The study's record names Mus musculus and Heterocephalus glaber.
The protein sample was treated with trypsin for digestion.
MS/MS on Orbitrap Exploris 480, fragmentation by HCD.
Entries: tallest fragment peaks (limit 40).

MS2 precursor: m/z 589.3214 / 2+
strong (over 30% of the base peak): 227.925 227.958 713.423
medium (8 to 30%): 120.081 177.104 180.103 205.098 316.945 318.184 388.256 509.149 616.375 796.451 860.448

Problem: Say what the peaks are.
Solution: y4 (388.26), y6 +LD (616.38), y7 +P (713.42), y8 +M(+15.99) (860.45), b2 +GF (205.10), b3 +I (318.18), a2 (177.10), imm. F (120.08)

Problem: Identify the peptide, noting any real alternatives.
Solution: GFIM(+15.99)PLDLGAK
Conf.: high

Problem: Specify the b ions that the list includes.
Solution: b2 and b3.

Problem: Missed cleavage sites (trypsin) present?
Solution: No missed cleavages.